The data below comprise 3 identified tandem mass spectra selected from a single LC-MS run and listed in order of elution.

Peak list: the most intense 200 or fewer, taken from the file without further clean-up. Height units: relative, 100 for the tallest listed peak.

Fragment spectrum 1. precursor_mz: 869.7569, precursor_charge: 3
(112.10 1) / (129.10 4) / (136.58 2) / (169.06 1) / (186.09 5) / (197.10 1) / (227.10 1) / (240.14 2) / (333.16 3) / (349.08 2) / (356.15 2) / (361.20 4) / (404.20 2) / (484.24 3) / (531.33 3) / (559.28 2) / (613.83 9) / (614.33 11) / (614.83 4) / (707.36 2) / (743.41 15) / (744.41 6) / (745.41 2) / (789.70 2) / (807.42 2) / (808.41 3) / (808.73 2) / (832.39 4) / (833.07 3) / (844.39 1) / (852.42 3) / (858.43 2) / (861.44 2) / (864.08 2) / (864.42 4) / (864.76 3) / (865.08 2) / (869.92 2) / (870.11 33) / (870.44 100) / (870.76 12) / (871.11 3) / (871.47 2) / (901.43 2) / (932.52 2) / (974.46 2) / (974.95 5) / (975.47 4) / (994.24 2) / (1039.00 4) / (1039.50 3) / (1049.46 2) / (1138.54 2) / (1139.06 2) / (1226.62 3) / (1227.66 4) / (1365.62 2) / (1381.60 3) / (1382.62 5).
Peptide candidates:
1. GQFAQKFGSDEGEPEEKPDVSGRI - 90%
Ions assigned:
  169.06 b2-NH3
  186.09 b2
  333.16 b3
  356.15 internal EPE
  404.20 b4
  531.33 y5
  613.83 y11²⁺
  614.33 y11²⁺ iso1
  743.41 y7
  744.41 y7 iso1
  745.41 y7 iso2
  807.42 b7
  864.08 parent-NH3³⁺
  974.46 y18²⁺
  1049.46 b10-NH3
  1226.62 y11
  1381.60 b13

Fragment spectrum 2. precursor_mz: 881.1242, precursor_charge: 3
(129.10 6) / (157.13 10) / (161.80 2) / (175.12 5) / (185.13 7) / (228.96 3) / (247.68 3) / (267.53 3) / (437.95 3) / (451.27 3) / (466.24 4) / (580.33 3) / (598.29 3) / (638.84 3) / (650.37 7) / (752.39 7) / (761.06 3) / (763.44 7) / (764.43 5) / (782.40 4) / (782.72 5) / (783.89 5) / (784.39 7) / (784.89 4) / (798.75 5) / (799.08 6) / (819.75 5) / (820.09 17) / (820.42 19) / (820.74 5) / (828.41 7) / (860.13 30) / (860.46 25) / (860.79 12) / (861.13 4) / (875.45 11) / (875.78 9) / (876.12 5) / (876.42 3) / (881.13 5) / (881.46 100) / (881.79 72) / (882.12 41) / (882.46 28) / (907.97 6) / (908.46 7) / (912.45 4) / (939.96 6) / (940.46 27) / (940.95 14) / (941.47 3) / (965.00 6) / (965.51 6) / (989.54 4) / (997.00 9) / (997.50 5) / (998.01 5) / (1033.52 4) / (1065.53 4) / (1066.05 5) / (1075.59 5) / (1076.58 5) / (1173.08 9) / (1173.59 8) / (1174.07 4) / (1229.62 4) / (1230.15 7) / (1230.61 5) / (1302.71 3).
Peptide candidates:
1. AIIGGTHLGPASPEQQQKTM[Oxidation]EYLR - 90%
Ions assigned:
  157.13 a2
  175.12 y1
  185.13 b2
  451.27 y3
  598.29 y9-NH3²⁺
  650.37 b7
  763.44 b8
  783.89 y12²⁺
  784.39 y12²⁺ iso1
  784.89 y12²⁺ iso2
  819.75 y22³⁺
  828.41 y6
  875.45 parent-NH3³⁺
  875.78 parent-NH3³⁺ iso1
  876.12 parent-NH3³⁺ iso2
  881.13 parent³⁺
  907.97 y16-CH4SO²⁺
  908.46 y16-CH4SO²⁺ iso1
  939.96 y16²⁺
  1075.59 b12

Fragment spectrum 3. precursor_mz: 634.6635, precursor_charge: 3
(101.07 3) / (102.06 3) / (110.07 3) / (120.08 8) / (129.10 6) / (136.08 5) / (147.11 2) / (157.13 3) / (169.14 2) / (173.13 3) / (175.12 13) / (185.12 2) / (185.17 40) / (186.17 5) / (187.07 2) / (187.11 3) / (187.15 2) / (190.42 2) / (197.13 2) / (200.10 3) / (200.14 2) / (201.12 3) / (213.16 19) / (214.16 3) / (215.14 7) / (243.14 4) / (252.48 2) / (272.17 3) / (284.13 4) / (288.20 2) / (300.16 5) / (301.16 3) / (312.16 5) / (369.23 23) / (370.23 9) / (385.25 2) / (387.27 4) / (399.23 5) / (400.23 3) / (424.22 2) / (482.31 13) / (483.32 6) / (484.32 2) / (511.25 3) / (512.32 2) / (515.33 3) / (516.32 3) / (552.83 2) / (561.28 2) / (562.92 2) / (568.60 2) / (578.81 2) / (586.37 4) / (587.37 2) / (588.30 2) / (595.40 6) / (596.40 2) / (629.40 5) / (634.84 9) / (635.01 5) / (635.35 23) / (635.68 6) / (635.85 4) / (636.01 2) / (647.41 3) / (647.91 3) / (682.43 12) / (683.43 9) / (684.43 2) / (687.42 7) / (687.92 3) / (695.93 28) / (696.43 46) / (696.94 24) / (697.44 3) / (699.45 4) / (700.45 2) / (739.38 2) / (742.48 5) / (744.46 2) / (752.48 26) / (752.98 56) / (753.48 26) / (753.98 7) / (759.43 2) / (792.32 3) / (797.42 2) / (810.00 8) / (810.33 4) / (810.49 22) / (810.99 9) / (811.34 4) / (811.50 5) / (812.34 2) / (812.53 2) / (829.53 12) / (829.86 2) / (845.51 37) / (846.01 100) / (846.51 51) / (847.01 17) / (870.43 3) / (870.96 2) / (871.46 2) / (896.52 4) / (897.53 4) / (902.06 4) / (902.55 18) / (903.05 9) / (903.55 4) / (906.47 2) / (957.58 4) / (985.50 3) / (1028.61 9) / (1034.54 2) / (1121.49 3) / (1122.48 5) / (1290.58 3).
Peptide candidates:
1. GPEFSYEPVDVSLIPPR - 90%
Ions assigned:
  102.06 immonium E
  120.08 immonium F
  136.08 immonium Y
  175.12 y1
  185.12 y3²⁺
  272.17 y2
  284.13 b3
  369.23 y3
  370.23 y3 iso1
  482.31 y4
  483.32 y4 iso1
  484.32 y4 iso2
  595.40 y5
  596.40 y5 iso1
  682.43 y6
  683.43 y6 iso1
  792.32 b7-H2O
  896.52 y8
  1121.49 b10

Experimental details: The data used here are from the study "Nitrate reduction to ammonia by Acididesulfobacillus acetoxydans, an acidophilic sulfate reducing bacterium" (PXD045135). The material is from Acididesulfobacillus acetoxydans. Sample details: strain: DSM 29876; material: cells; medium: anoxic basal medium with glycerol and yeast extract; time: mid-exponential phase; treatment: nitrate as electron acceptor (20 mM nitrate). Enzyme used for proteolysis: trypsin. Instrument used: Orbitrap Exploris 480. Fragmentation used: HCD.